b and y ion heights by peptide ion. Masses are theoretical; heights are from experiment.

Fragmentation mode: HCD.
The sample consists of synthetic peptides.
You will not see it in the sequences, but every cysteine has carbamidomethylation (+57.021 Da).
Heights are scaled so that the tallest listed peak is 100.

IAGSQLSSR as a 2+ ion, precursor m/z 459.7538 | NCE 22
175.119|1(y1) 185.128|46(b2) 242.150|6(b3) 262.151|3(y2)
295.666|2(y5^2) 329.182|4(b4) 339.182|1(y6^2) 349.183|12(y3)
367.693|4(y7^2) 403.212|10(y8^2) 457.241|4(b5) 462.267|14(y4)
570.325|2(b6) 590.326|10(y5) 677.358|8(y6) 734.379|100(y7)
805.416|42(y8)

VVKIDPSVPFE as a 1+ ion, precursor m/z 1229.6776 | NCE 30
148.060|2(y1) 199.144|4(b2) 295.129|7(y2) 327.239|9(b3)
392.182|100(y3) 440.323|22(b4) 491.250|7(y4) 555.350|49(b5)
652.403|7(b6) 675.335|37(y6) 739.435|17(b7) 790.362|3(y7)
838.503|87(b8) 1031.541|7(y9) 1082.625|4(b10)

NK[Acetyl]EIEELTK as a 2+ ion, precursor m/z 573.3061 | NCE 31
147.113|10(y1) 248.160|23(y2) 285.156|73(b2) 361.245|14(y3)
414.198|22(b3) 490.287|16(y4) 516.285|19(y8^2) 527.282|4(b4)
619.330|31(y5) 656.325|3(b5) 732.414|62(y6) 785.368|3(b6)
861.456|100(y7) 1031.562|5(y8)

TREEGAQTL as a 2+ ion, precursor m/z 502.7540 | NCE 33
132.102|25(y1) 233.150|49(y2) 258.156|4(b2) 287.135|2(b5^2)
322.654|7(b6^2) 386.683|3(b7^2) 387.199|3(b3) 437.207|9(b8^2)
516.241|15(b4) 573.263|29(b5) 644.300|91(b6) 772.358|100(b7)
873.406|16(b8)

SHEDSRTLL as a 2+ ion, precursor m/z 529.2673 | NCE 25
132.102|2(y1) 225.098|84(b2) 354.141|16(b3) 356.654|1(b6^2)
407.178|9(b7^2) 463.720|45(b8^2) 469.168|11(b4) 485.751|48(y8^2)
502.335|1(y4) 589.367|21(y5) 704.394|28(y6) 712.301|2(b6)
813.349|2(b7) 833.436|100(y7) 926.433|2(b8)

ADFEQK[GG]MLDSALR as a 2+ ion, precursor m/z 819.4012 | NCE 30
175.119|20(y1) 187.071|5(b2) 288.203|9(y2) 334.140|20(b3)
359.240|13(y3) 417.193|5(b6^2) 446.272|40(y4) 463.182|25(b4)
524.284|9(y8^2) 561.299|50(y5) 588.314|19(y9^2) 591.241|13(b5)
652.835|11(y10^2) 674.383|59(y6) 726.369|40(y11^2) 783.883|11(y12^2)
805.424|100(y7) 833.379|19(b6) 964.419|10(b7) 1047.562|76(y8)
1077.503|7(b8) 1175.620|44(y9) 1304.663|17(y10) 1451.731|5(y11)

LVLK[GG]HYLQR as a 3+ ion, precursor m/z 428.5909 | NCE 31
175.119|15(y1) 213.160|17(b2) 303.178|12(y2) 358.696|27(y5^2)
416.262|23(y3) 479.764|39(y6^2) 536.307|49(y7^2) 579.325|50(y4)
585.841|24(y8^2) 716.384|100(y5) 958.522|14(y6) 1071.606|1(y7)

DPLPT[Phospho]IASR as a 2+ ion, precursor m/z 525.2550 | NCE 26
175.119|3(y1) 213.087|49(b2) 262.151|3(y2) 326.171|52(b3)
333.188|13(y3) 362.673|62(y6^2) 419.215|24(y7^2) 423.224|3(b4)
446.272|11(y4) 467.742|12(y8^2) 717.322|1(b6) 724.339|100(y6)
837.423|14(y7)

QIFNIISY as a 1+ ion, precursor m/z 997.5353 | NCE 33
182.081|5(y1) 242.150|73(b2) 269.113|8(y2) 389.218|27(b3)
503.261|100(b4) 616.345|62(b5) 729.429|7(b6)

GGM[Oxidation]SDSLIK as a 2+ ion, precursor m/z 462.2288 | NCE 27
115.050|9(b2) 147.113|34(y1) 260.197|15(y2) 262.086|21(b3)
349.118|3(b4) 373.281|2(y3) 405.207|33(y7^2) 433.718|9(y8^2)
460.313|14(y4) 464.145|2(b5) 575.340|19(y5) 662.372|100(y6)
664.261|4(b7) 777.345|2(b8) 809.407|8(y7)

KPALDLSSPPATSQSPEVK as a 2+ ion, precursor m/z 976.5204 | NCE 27
147.113|6(y1) 226.155|5(b2) 246.181|14(y2) 410.276|8(b4)
472.277|34(y4) 525.303|19(b5) 559.309|18(y5) 638.387|20(b6)
725.419|24(b7) 774.399|7(y7) 812.451|50(b8) 853.933|6(b17^2)
875.447|15(y8) 903.468|9(b18^2) 912.473|26(y18^2) 1043.537|10(y10)
1077.594|6(b11) 1140.589|100(y11) 1178.642|5(b12) 1227.622|24(y12)
1265.674|5(b13) 1314.654|35(y13) 1393.732|11(b14) 1427.738|22(y14)
1480.764|28(b15) 1542.765|16(y15) 1655.849|13(y16) 1706.859|8(b17)
1726.886|9(y17)

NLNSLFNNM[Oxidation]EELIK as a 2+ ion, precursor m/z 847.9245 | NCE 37
147.113|36(y1) 228.134|100(b2) 260.197|25(y2) 342.177|22(b3)
373.281|15(y3) 429.209|18(b4) 502.324|20(y4) 542.293|3(b5)
577.282|2(y9^2) 631.366|16(y5) 778.401|7(y6) 892.444|12(y7)
1006.487|17(y8) 1153.556|19(y9) 1266.640|3(y10) 1353.672|3(y11)
1467.715|2(y12)

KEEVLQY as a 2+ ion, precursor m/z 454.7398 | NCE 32
182.081|100(y1) 258.145|17(b2) 310.140|5(y2) 387.187|12(b3)
423.224|1(y3) 486.256|18(b4) 599.340|13(b5) 727.398|6(b6)